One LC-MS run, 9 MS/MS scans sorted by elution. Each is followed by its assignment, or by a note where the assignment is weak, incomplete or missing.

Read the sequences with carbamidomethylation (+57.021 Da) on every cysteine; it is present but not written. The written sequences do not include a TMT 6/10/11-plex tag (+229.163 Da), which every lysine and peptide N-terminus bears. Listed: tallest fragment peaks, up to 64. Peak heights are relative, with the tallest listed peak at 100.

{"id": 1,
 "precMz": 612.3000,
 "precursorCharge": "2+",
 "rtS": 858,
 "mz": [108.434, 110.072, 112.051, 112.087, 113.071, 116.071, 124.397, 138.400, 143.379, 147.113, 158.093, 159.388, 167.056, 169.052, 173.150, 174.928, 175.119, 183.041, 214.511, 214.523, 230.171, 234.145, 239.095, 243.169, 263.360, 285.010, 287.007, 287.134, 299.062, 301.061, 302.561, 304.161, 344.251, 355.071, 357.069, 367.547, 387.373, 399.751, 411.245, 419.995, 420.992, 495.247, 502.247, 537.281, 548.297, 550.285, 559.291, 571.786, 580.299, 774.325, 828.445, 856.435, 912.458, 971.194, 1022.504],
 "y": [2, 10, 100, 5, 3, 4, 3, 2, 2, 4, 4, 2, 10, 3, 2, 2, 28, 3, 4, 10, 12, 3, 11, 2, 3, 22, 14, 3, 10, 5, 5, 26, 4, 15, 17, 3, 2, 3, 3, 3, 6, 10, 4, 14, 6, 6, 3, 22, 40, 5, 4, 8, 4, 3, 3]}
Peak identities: -
Sequences that fit: no peptide assigned

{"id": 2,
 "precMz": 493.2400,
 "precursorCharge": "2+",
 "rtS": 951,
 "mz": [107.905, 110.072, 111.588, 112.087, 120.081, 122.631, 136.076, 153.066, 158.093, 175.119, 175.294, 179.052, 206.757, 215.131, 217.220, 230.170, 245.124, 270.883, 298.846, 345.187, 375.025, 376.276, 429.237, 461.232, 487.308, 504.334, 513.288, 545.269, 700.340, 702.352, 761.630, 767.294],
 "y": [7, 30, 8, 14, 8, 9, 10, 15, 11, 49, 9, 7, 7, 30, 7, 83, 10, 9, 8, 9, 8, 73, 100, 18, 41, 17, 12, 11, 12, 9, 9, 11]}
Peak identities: -
Sequences that fit: no confident match

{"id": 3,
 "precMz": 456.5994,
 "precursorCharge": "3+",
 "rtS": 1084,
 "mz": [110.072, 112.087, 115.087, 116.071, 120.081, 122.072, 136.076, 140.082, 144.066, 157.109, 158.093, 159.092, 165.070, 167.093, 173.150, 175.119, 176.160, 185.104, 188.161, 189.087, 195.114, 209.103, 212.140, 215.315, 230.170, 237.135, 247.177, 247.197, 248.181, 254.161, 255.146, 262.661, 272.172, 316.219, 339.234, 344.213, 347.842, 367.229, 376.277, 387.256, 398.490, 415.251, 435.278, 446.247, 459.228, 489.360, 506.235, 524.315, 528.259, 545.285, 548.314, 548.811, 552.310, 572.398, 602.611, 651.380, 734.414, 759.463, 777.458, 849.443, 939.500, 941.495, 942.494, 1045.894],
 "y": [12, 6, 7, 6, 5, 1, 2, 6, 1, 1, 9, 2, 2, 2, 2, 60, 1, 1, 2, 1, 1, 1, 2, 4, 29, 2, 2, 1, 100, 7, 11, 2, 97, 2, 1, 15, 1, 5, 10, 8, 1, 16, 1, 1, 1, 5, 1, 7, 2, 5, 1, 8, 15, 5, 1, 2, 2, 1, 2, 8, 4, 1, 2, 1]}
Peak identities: -
Sequences that fit: no peptide assigned

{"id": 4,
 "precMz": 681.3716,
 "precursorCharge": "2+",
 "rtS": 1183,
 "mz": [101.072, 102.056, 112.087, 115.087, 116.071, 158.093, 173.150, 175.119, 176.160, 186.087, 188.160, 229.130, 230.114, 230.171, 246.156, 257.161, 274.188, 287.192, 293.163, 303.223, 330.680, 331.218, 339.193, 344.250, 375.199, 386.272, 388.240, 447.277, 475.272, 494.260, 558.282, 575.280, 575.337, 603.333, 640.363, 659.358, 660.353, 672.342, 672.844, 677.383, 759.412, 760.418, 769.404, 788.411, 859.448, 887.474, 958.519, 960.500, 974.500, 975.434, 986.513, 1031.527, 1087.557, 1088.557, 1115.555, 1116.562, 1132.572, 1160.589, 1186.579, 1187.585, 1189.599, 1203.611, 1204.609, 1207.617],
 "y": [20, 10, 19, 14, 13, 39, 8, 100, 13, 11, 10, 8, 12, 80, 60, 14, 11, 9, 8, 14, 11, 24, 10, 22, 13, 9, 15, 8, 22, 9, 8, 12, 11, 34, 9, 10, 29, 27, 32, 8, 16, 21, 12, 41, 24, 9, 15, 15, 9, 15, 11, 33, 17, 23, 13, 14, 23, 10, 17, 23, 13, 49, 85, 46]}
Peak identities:
imm. E	102.056
imm. R-NH3	112.087
y1-NH3	158.093
y1	175.119
y2-NH3	229.130
intact tag	230.171
y2	246.156
a1	303.223
b1	331.218
b2	388.240
y6-NH3	672.342
y9	974.500
y10	1031.527
Sequences that fit: {"TGTPSEGRTAR": 0.60, "other": 0.40}
Likely co-fragmented peptide: RAAEEAEEAR (2+), giving y3 375.199, y5 575.280, y9 975.434, b7 986.513, b8 1115.555

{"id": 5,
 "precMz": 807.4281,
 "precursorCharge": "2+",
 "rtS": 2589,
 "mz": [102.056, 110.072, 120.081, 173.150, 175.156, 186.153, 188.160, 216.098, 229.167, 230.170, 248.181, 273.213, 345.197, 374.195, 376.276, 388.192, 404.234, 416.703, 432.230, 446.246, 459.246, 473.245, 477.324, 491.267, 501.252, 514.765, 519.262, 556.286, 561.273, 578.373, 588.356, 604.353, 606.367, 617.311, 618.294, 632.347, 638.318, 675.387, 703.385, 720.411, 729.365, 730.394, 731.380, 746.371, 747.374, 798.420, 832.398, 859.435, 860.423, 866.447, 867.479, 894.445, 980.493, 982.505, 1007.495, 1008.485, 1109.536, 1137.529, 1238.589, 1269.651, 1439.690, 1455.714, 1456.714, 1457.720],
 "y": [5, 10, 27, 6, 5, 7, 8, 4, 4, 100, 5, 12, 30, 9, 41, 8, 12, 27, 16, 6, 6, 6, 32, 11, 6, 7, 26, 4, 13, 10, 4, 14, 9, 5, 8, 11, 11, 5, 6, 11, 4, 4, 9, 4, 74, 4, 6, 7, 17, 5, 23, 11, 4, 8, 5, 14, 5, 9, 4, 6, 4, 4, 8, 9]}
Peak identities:
imm. E	102.056
intact tag	230.170
b1	345.197
y1	376.276
a2	404.234
b2	432.230
a4	604.353
b4	632.347
precursor-H2O(2+)	798.420
y7	982.505
b9	1109.536
b10	1238.589
y10	1269.651
Sequences that fit: {"DSLSM[Oxidation]GVSSEK": 0.35, "DSSLM[Oxidation]GVSSEK": 0.05, "other": 0.60}

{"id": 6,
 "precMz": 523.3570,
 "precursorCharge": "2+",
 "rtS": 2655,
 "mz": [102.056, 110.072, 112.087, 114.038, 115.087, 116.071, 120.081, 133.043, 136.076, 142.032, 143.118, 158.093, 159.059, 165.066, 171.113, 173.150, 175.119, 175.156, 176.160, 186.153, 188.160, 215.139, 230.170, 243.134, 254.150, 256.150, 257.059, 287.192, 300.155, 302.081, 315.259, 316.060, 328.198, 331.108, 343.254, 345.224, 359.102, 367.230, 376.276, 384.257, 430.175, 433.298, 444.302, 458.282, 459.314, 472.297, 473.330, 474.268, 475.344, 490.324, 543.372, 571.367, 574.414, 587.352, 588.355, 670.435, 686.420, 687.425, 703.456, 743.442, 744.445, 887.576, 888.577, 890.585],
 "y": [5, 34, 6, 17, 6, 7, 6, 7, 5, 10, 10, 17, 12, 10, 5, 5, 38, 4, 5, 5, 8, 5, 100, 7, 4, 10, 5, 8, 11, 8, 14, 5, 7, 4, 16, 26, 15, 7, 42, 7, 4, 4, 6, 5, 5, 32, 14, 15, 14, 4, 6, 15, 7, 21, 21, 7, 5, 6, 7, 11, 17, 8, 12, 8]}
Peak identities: -
Sequences that fit: no peptide assigned

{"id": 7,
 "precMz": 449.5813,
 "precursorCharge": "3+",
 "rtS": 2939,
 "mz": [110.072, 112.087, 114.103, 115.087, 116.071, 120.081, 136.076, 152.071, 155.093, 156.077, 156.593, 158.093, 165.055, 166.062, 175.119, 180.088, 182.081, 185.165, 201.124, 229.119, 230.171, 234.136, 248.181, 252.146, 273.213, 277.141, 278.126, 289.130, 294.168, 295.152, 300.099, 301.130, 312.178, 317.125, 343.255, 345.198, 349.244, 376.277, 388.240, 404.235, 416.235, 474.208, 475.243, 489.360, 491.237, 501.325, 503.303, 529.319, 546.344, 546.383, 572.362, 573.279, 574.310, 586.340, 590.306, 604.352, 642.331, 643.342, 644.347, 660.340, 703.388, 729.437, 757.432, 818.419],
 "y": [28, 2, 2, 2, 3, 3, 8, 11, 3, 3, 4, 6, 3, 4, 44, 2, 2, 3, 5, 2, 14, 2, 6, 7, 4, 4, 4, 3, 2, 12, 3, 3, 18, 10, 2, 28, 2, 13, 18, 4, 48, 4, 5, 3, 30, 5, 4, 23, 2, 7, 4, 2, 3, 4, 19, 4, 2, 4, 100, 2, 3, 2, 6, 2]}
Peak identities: -
Sequences that fit: no peptide assigned

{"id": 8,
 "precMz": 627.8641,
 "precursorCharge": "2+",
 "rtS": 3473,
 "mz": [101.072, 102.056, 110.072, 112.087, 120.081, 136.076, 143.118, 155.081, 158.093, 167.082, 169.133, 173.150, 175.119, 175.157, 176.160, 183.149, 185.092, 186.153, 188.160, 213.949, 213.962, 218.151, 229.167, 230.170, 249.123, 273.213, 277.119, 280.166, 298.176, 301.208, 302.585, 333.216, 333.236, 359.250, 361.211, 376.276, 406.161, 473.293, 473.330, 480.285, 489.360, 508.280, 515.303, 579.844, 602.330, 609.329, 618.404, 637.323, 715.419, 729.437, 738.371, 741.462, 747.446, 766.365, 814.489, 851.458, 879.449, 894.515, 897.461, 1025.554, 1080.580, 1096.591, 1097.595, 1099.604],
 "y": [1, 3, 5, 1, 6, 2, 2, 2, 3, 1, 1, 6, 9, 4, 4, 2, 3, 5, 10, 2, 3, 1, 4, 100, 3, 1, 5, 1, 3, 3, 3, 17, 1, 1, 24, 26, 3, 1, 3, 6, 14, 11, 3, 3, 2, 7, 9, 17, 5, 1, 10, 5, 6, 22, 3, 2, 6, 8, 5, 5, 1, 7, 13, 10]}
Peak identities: -
Sequences that fit: unassigned

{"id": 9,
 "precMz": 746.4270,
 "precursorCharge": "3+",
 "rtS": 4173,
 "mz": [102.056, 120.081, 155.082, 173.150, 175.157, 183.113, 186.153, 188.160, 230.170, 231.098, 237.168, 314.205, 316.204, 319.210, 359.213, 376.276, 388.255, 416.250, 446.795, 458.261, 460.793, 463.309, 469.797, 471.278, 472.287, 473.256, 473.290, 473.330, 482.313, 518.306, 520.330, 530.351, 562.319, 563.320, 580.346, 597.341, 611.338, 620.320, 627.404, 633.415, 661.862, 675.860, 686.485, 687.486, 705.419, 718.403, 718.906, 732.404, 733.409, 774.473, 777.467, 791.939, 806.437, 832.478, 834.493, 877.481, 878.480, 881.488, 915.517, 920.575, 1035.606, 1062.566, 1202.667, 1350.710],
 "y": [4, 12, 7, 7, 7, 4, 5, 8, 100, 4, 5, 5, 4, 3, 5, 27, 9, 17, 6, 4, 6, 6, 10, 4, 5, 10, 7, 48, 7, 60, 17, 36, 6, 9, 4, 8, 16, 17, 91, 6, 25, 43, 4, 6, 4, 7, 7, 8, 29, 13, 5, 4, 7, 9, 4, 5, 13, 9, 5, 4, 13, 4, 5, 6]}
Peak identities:
imm. E	102.056
imm. F	120.081
intact tag	230.170
y2(2+)	237.168
y4(2+)	314.205
y1	376.276
a1	388.255
b1	416.250
b3(2+)	460.793
y2	473.330
y3	530.351
b2	563.320
y4	627.404
y5	774.473
b3	920.575
y9	1202.667
Sequences that fit: {"WFKNGEEIFPGPK via the M+1 peak": 0.90}
Explained intensity: 46%; Order not fixed by the main ion series: G5-I8

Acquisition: In terms of species, the sample is from Mus musculus. The sample: material: skeletal muscle. The proteins were cleaved with trypsin. For these measurements the instrument was Q Exactive HF.